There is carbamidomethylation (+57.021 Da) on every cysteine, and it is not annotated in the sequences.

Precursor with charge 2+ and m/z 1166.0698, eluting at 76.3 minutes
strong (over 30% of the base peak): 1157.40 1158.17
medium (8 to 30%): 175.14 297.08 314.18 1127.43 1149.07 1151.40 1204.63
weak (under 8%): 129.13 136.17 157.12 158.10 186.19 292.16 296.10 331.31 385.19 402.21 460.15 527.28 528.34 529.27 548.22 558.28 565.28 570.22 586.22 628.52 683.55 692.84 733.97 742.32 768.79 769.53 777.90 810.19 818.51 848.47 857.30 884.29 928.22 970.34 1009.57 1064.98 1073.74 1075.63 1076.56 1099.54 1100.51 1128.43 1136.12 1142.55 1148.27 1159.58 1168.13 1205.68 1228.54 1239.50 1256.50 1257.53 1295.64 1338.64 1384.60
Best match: QGQYSPMAIEEQVAVIYAGVR, carrying a sodium ion in place of a proton (+21.982 Da) at an undetermined site (fairly confident)
Protein match: ATP synthase F(1) complex subunit alpha, mitochondrial (ATP5F1A, P25705); Taxon: Homo sapiens; Measured neutral mass: 2330.125 Da
Fragment annotation:
- precursor-H2O++, 1157.40
- y1, 175.14
- b3, 314.18
- b3-NH3, 297.08
- y11, 1204.63
- b10, 1127.43
- y10, 1075.63
- b11, 1256.50
- y10 isotope, 1076.56
- y11 isotope, 1205.68
- y12-NH3, 1338.64
- y18++, 1009.57
- Y immonium, 136.17
- y4, 402.21
- b11 isotope, 1257.53
- b2, 186.19
- b10 isotope, 1128.43
- a11, 1228.54
- y5, 565.28
- y5-NH3, 548.22
- y4-NH3, 385.19
- y3, 331.31
- y1-H2O, 157.12
- b12, 1384.60
- b4-NH3, 460.15
- b3-H2O, 296.10
- y8, 848.47
- b11-NH3, 1239.50

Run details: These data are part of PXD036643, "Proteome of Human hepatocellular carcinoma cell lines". Taxon: Homo sapiens. Sample details: run type: fraction series; strain: HCCLM3; material: cultured cells; health: hepatocellular carcinoma; medium: DMEM with 10% fetal bovine serum; extract: whole-cell lysate tryptic peptides, high-pH reversed-phase fractionated; fraction: 6. The peptides result from digestion with trypsin. Peptides were fragmented with HCD and the spectra were recorded on Q Exactive HF. Low-resolution MS/MS; allow 0.5 m/z on fragment masses.